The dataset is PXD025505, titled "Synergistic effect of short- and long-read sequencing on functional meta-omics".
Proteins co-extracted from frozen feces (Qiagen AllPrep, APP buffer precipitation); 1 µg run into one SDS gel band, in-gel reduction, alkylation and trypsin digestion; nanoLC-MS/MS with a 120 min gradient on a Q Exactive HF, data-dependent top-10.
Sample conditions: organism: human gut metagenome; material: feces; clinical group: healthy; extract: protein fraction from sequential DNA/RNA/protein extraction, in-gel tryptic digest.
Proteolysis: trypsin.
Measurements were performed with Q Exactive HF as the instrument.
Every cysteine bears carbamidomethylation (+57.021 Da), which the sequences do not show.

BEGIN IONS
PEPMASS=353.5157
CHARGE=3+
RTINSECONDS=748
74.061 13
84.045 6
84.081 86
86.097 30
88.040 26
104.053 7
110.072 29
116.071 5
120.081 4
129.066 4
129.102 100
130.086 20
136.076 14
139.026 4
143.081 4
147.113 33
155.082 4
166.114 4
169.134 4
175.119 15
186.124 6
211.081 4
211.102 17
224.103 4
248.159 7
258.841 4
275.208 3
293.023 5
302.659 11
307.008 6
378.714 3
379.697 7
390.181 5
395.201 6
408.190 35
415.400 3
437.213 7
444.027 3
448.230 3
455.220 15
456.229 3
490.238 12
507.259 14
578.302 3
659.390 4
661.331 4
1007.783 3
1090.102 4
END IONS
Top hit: DGKPGPVCTK (confident, 99%)
Monoisotopic mass: 1057.5226 Da; Mass error: +2.5 ppm; Bond coverage: 7 of 9; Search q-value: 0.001
Labelled peaks:
- y1^2, 74.061
- immonium K-NH3, 84.081
- a1, 88.040
- y2-NH3^2, 116.071
- y1-H2O, 129.102
- y1-NH3, 130.086
- y1, 147.113
- y2, 248.159
- y5^2, 302.659
- y7^2, 379.697
- y3-H2O, 390.181
- y3, 408.190
- b5-H2O, 437.213
- b5, 455.220
- y4-NH3, 490.238
- y4, 507.259
- y6, 661.331